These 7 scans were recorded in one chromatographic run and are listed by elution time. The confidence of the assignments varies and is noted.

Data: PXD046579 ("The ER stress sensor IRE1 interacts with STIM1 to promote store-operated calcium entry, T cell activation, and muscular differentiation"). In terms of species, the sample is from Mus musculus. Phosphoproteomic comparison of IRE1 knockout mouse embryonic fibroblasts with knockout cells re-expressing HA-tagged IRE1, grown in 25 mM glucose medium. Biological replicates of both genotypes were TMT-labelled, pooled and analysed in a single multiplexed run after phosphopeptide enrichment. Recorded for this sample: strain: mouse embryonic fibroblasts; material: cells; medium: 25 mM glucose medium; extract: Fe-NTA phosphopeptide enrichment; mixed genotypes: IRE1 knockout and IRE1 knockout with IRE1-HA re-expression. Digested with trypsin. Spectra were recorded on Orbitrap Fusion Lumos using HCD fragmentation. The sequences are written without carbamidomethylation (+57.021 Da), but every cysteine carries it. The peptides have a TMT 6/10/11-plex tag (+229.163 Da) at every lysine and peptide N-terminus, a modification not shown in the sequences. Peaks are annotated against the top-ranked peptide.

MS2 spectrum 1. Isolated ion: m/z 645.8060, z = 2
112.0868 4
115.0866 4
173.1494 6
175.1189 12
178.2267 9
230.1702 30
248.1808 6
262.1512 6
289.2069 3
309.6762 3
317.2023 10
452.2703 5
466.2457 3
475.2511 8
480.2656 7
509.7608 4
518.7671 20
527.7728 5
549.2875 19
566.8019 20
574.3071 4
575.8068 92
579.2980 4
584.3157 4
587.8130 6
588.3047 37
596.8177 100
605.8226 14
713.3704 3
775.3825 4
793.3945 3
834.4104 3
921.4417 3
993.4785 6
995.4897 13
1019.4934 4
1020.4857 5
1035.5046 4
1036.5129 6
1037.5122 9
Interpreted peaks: 175.1189 is y1+ | 262.1512 is y2+ | 317.2023 is b1+ | 480.2656 is b2+ | 713.3704 is y6-H3PO4+ | 549.2875 is b3-H3PO4+ | 775.3825 is b5-H3PO4+ | 466.2457 is b6-H3PO4++ | 509.7608 is b7-H3PO4++ | 289.2069 is a1+ | 452.2703 is a2+ | 596.8177 is parent-H3PO4++ | 112.0868 is Imm-R-NH3 | 230.1702 is tag ion
Matches:
- SYS[+79.9663]PERSR 0.90
- SYSPERS[+79.9663]R 0.05
Calculated monoisotopic mass: 1289.5968 Da | Bonds covered: 4 of 7 | Source protein: Periphilin-1 (Pphln1, Q8K2H1) | Neutral mass: 1289.597 Da | Residues whose order the peaks leave open: S3-R6

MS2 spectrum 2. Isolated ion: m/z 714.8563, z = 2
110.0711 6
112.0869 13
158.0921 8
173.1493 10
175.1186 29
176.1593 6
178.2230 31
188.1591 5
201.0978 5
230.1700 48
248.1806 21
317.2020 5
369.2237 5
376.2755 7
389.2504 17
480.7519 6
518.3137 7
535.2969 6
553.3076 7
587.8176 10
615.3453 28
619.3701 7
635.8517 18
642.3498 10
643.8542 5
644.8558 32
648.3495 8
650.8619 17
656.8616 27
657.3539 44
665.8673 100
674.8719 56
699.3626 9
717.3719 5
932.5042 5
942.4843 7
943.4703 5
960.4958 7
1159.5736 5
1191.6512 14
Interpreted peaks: 175.1186 is y1+ | 389.2504 is y3+ | 615.3453 is y5+ | 317.2020 is b1+ | 158.0921 is y1-NH3+ | 942.4843 is b7-H3PO4+ | 665.8673 is parent-H3PO4++ | 112.0869 is Imm-R-NH3 | 230.1700 is tag ion
Matches:
- SSRSS[+79.9663]PELTR 0.45
- SS[+79.9663]RSSPELTR 0.15
- SSRS[+79.9663]SPELTR 0.15
- SSRSSPELT[+79.9663]R 0.05
Source protein: Serine/arginine repetitive matrix protein 2 (Srrm2, Q8BTI8) | Neutral mass: 1427.698 Da

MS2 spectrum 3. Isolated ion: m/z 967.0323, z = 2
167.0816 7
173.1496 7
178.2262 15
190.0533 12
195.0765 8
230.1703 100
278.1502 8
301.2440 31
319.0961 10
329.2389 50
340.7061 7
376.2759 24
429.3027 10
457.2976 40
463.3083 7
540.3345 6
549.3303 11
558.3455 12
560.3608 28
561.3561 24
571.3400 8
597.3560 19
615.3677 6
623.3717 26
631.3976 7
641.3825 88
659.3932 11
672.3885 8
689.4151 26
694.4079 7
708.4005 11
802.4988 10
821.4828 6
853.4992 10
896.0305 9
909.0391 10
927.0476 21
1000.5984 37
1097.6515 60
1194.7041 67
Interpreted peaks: 376.2759 is y1+ | 561.3561 is y3+ | 689.4151 is y4+ | 802.4988 is y5+ | 1000.5984 is y7+ | 1097.6515 is y8+ | 549.3303 is y8++ | 1194.7041 is y9+ | 329.2389 is b1+ | 457.2976 is b2+ | 558.3455 is b3+ | 672.3885 is y4-NH3+ | 540.3345 is b3-H2O+ | 641.3825 is b4-H3PO4+ | 301.2440 is a1+ | 429.3027 is a2+ | 230.1703 is tag ion
Matches:
- VQTT[+79.9663]PPPTIQGQK 0.99
Calculated monoisotopic mass: 1932.0487 Da | Bonds covered: 10 of 12 | Source protein: AP2-associated protein kinase 1 (Aak1, Q3UHJ0) | Neutral mass: 1932.050 Da | Residues whose order the peaks leave open: P7-T8, G11-Q12

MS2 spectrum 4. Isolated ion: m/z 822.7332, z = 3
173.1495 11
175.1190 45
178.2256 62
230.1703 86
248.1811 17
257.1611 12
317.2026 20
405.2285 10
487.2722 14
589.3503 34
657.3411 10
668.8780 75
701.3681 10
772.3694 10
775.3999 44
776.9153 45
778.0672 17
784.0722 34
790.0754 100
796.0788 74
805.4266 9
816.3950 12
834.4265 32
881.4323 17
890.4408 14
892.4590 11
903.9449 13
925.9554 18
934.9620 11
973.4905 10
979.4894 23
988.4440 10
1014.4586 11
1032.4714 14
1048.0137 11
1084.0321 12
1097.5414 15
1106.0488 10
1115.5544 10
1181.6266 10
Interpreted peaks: 175.1190 is y1+ | 405.2285 is y3+ | 589.3503 is y5+ | 805.4266 is y7+ | 892.4590 is y8+ | 979.4894 is y9+ | 668.8780 is y10++ | 776.9153 is y12++ | 834.4265 is y13++ | 317.2026 is b1+ | 257.1611 is y2-NH3+ | 487.2722 is b3-H3PO4+ | 701.3681 is b5-H3PO4+ | 816.3950 is b6-H3PO4+ | 1032.4714 is b8-H3PO4+ | 890.4408 is b13-H3PO4++ | 925.9554 is b14-H3PO4++ | 1048.0137 is b16-H3PO4++ | 790.0754 is parent-H3PO4+++ | 230.1703 is tag ion
Matches:
- STS[+79.9663]VDDTDKSSSEAIMVR 0.60
- ST[+79.9663]SVDDTDKSSSEAIMVR 0.35
Source protein: Cordon-bleu protein-like 1 (Cobll1, Q3UMF0) | Neutral mass: 2465.178 Da

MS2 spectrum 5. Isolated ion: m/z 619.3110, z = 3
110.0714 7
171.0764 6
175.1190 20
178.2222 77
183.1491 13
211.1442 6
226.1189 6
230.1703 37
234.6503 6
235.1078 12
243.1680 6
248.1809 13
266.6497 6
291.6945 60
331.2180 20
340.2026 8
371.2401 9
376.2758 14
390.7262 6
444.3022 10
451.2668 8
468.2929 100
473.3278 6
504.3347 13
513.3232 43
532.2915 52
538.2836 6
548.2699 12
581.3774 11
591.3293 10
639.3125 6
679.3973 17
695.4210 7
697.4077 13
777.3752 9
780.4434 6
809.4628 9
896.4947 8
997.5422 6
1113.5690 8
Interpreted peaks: 175.1190 is y1+ | 532.2915 is y4+ | 266.6497 is y4++ | 331.2180 is b1+ | 444.3022 is b2+ | 371.2401 is y3-CH4SO+ | 468.2929 is y4-CH4SO+ | 234.6503 is y4-CH4SO++ | 581.3774 is y5-CH4SO+ | 695.4210 is y6-CH4SO+ | 809.4628 is y7-CH4SO+ | 896.4947 is y8-CH4SO+ | 997.5422 is y9-CH4SO+ | 513.3232 is b3-H3PO4+ | 697.4077 is b5-H3PO4+ | 777.3752 is b5-H2O+ | 1113.5690 is b9-H3PO4+ | 230.1703 is tag ion
Matches:
- TIS[+79.9663]PSTSNNIPLM[+15.9949]R 0.98
Calculated monoisotopic mass: 1854.9114 Da | Bonds covered: 4 of 13 | Neutral mass: 1854.911 Da | Residues whose order the peaks leave open: S3-I10, P11-M13

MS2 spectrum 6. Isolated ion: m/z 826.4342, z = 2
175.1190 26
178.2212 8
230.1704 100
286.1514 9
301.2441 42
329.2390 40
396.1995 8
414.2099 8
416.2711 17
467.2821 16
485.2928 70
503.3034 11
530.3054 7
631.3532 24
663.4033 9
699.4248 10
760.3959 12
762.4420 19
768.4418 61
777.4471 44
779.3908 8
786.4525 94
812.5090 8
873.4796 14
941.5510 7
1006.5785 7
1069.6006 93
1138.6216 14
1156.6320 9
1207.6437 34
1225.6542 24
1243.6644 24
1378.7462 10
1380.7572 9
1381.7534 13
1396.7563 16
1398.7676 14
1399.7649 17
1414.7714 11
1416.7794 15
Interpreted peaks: 175.1190 is y1+ | 530.3054 is y4+ | 631.3532 is y5+ | 760.3959 is y6+ | 873.4796 is y7+ | 1069.6006 is y9+ | 329.2390 is b1+ | 416.2711 is b2+ | 779.3908 is b5+ | 286.1514 is y2-NH3+ | 414.2099 is y3-NH3+ | 1138.6216 is y10-H3PO4+ | 1225.6542 is y11-H3PO4+ | 485.2928 is b3-H3PO4+ | 301.2441 is a1+ | 777.4471 is parent-H3PO4++ | 230.1704 is tag ion
Matches:
- VSS[+79.9663]PVLETVQQR 0.98
Calculated monoisotopic mass: 1650.8545 Da | Bonds covered: 8 of 11 | Source protein: Serine/arginine repetitive matrix protein 2 (Srrm2, Q8BTI8) | Neutral mass: 1650.854 Da | Residues whose order the peaks leave open: P4-V5, V9-Q11

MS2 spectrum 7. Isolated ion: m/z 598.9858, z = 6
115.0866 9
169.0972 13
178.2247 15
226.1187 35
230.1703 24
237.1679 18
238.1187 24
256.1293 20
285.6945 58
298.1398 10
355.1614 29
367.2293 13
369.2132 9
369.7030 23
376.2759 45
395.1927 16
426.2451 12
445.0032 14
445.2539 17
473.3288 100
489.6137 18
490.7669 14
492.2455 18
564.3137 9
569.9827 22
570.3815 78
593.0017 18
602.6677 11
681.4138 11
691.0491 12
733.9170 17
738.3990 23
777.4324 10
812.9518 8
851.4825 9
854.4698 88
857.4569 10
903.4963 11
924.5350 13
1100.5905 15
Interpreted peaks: 376.2759 is y1+ | 473.3288 is y2+ | 237.1679 is y2++ | 570.3815 is y3+ | 285.6945 is y3++ | 924.5350 is y6+ | 367.2293 is b1+ | 738.3990 is b4+ | 369.7030 is b4++ | 851.4825 is b5+ | 426.2451 is b5++ | 490.7669 is b6++ | 733.9170 is b8++ | 489.6137 is b8+++ | 777.4324 is b9++ | 812.9518 is b10++ | 681.4138 is y4-H2O+ | 854.4698 is b11-H3PO4++ | 169.0972 is int. PA | 226.1187 is int. PQ | 238.1187 is int. PAS-H2O | 256.1293 is int. PAS | 298.1398 is int. PAE | 355.1614 is int. PQE | 369.2132 is int. PASL | 395.1927 is int. PPAE | 492.2455 is int. PPPAE | 230.1703 is tag ion
Matches:
- HLEELEEKSAT[+79.9663]PPPAEPASLPQEPPK 0.90
Calculated monoisotopic mass: 3587.8733 Da | Bonds covered: 11 of 25 | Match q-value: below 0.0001 | Source protein: Ras GTPase-activating protein-binding protein 2 (G3bp2, P97379) | Neutral mass: 3587.871 Da | Residues whose order the peaks leave open: L2-E4, E7-K8, T11-L20, P21-E23